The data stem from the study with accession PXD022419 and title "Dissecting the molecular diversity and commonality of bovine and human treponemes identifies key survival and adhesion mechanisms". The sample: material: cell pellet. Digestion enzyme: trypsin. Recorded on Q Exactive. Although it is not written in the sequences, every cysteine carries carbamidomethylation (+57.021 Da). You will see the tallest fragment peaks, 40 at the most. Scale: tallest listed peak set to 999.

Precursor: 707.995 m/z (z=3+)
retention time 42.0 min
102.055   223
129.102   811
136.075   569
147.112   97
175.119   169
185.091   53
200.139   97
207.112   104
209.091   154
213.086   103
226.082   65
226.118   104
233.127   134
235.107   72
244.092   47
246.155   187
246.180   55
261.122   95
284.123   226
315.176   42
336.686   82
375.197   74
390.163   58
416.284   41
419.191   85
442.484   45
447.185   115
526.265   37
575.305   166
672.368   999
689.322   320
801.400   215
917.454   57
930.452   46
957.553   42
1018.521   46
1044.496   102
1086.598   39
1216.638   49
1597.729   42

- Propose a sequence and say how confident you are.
  NKPDAYPYENEEPSIEAR (0.98)

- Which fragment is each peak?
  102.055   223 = Imm-E
129.102   811 = unknown
136.075   569 = Imm-Y
147.112   97 = unknown
175.119   169 = y1+
185.091   53 = internal PS
200.139   97 = unknown
207.112   104 = internal AY-CO
209.091   154 = unknown
213.086   103 = internal PD
226.082   65 = internal EN-H2O
226.118   104 = b2-NH3+
233.127   134 = internal YP-CO
235.107   72 = internal AY
244.092   47 = internal EN
246.155   187 = y2+
246.180   55 = unknown
261.122   95 = internal YP
284.123   226 = internal PDA
315.176   42 = unknown
336.686   82 = y6++
375.197   74 = y3+
390.163   58 = internal PYE
416.284   41 = unknown
419.191   85 = unknown
442.484   45 = unknown
447.185   115 = internal PDAY
526.265   37 = b5+
575.305   166 = y5+
672.368   999 = y6+
689.322   320 = b6+
801.400   215 = y7+
917.454   57 = unknown
930.452   46 = y8+
957.553   42 = unknown
1018.521   46 = unknown
1044.496   102 = y9+
1086.598   39 = unknown
1216.638   49 = unknown
1597.729   42 = unknown

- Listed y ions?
  y1, y2, y3, y5, y6, y7, y8 and y9.